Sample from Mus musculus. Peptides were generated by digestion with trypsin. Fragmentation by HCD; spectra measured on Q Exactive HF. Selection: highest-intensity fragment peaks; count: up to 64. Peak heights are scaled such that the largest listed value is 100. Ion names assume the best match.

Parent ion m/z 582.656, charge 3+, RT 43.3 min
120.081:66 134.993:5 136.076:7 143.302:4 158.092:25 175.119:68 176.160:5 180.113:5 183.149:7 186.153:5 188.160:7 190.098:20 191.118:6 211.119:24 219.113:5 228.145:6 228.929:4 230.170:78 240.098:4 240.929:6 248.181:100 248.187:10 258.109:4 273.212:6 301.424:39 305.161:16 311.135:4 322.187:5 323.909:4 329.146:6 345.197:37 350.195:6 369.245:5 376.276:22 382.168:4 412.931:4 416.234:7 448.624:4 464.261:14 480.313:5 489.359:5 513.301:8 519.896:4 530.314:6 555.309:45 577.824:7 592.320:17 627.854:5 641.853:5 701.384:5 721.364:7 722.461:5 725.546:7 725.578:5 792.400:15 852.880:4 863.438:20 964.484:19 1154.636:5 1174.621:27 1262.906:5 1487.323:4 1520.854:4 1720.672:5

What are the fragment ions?
230.170  intact tag
175.119  y1
120.081  imm(F)
555.309  b3-NH3
345.197  b1
1174.621  y11
158.092  y1-NH3
863.438  y8
964.484  y9
592.320  y5
305.161  y2-NH3
792.400  y7
464.261  y4
513.301  b8 2+
416.234  b2
721.364  y6
577.824  b9 2+
329.146  internal AEQ
191.118  internal AF-CO
228.145  internal AR
641.853  b10 2+
322.187  y2
1154.636  b9
701.384  y13 2+
219.113  internal AF
240.098  internal EQ-H2O
311.135  internal AEQ-H2O
258.109  internal EQ

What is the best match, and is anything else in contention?
(tmt)-DARPLTAAEQAAFR, probability 99%

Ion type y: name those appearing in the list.
y1, y2, y4, y5, y6, y7, y8, y9, y11 and y13.

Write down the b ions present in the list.
b1, b2, b8, b9 and b10.

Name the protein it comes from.
Serine/threonine-protein kinase N1 (Pkn1, P70268), residues 924 to 937.

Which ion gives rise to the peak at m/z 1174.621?
The ion at m/z 1174.621 is y11, corresponding to the last 11 residues (PLTAAEQAAFR), charge 1+.